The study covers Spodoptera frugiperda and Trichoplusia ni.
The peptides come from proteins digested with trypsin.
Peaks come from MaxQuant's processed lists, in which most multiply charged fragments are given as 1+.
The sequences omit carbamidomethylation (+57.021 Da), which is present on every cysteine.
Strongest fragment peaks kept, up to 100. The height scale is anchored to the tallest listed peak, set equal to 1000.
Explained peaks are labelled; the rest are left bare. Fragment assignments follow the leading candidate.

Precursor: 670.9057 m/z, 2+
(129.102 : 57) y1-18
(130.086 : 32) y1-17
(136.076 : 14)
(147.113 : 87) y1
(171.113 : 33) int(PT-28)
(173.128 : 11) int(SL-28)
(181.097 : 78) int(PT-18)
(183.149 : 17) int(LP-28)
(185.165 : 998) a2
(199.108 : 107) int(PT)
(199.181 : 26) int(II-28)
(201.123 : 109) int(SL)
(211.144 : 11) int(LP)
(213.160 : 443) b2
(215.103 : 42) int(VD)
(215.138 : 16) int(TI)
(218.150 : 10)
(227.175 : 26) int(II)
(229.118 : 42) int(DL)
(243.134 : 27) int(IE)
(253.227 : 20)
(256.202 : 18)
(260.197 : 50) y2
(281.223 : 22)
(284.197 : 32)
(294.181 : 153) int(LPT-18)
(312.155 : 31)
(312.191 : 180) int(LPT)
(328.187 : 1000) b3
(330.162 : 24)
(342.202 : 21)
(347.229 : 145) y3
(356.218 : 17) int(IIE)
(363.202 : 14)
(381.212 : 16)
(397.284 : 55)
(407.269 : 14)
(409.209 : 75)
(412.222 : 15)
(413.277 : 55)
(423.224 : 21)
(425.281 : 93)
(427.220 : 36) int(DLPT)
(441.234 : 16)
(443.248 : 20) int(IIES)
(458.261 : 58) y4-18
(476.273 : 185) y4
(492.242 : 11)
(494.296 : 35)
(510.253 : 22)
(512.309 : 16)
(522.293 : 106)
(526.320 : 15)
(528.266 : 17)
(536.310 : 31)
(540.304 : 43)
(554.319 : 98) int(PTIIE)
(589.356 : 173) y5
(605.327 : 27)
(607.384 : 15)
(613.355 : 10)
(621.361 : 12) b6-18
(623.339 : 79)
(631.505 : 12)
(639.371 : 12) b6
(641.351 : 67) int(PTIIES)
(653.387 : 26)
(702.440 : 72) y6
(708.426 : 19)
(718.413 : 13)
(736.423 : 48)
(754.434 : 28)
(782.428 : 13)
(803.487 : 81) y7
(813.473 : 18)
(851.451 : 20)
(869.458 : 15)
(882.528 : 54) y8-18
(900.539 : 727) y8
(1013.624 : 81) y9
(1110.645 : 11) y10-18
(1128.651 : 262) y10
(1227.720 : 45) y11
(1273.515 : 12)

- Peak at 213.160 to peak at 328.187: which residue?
  The residue matching the gap of 115.027 is aspartate (D), residue mass 115.027.

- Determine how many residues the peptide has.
  Peptide length = 12 residues.

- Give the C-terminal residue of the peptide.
  K = lysine.

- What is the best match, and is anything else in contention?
  IVDLPTIIESLK, probability 99%